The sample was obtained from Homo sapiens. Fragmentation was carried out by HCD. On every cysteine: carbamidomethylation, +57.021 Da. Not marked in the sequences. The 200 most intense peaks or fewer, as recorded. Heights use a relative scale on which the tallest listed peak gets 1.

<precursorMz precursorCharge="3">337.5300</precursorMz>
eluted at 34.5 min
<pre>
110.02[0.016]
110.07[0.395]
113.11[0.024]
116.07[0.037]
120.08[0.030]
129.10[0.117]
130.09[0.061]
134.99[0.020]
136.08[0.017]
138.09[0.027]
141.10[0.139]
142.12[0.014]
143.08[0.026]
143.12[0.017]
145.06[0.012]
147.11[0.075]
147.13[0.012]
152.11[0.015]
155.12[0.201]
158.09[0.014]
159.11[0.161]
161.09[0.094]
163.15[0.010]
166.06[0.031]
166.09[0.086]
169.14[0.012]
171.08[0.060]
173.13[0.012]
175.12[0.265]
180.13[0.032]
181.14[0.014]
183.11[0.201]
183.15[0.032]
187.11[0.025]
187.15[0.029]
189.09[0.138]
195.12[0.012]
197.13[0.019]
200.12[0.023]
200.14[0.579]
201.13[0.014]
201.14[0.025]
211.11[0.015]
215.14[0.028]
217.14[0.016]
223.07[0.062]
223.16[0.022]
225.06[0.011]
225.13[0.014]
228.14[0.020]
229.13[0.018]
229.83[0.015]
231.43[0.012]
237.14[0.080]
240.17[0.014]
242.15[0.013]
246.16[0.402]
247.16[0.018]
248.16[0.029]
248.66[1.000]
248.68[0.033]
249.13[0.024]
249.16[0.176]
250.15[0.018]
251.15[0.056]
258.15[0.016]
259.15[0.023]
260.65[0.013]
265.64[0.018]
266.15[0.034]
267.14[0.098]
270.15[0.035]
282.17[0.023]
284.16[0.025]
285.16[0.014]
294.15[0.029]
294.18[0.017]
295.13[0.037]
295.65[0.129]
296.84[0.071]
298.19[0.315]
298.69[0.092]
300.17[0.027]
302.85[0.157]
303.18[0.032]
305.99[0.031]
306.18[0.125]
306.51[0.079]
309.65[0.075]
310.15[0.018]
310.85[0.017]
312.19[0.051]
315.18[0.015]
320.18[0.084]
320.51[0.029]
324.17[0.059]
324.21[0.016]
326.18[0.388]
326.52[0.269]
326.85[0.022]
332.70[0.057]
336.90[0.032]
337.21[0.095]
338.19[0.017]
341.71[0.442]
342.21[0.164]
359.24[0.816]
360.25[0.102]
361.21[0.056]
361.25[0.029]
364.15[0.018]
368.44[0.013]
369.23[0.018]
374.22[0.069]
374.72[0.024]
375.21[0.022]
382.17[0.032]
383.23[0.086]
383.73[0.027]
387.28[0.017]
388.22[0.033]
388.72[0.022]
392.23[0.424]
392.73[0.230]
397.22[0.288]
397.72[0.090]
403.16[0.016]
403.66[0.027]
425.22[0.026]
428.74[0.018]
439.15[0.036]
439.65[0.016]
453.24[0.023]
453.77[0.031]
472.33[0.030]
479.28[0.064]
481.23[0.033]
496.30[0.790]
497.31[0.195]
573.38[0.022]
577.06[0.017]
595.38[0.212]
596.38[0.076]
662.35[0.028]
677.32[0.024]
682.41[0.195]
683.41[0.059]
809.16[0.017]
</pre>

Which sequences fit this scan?
- NLTSVHLAR (0.99)

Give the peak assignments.
175.12 y1, 246.16 y2, 359.24 y3, 180.13 y3++, 496.30 y4, 248.66 y4++, 595.38 y5, 298.19 y5++, 682.41 y6, 341.71 y6++, 392.23 y7++, 228.14 b2, 158.09 y1-NH3, 229.13 y2-NH3, 479.28 y4-NH3, 332.70 y6-H2O++, 383.23 y7-H2O++, 211.11 b2-NH3, 200.14 a2, 159.11 internal SV-CO, 161.09 internal TS-CO, 171.08 internal TS-H2O, 187.11 internal SV, 187.15 internal LT-CO, 189.09 internal TS, 197.13 internal LT-H2O, 215.14 internal LT, 223.16 internal HL-CO, 237.14 internal VH, 251.15 internal HL, 324.17 internal SVH, 425.22 internal TSVH, 110.07 imm H, 201.14 a2 13C, 247.16 y2 13C, 249.16 y4++ 13C, 298.69 y5++ 13C, 342.21 y6++ 13C, 360.25 y3 13C, 361.25 y3 13C2, 383.73 y7-H2O++ 13C, 392.73 y7++ 13C, 497.31 y4 13C, 596.38 y5 13C, 683.41 y6 13C

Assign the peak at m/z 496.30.
Assignment for m/z 496.30: y4, i.e. the last 4 residues (HLAR), charge 1+.

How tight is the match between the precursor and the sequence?
The expected m/z is 337.5296, making the error +1.3 ppm.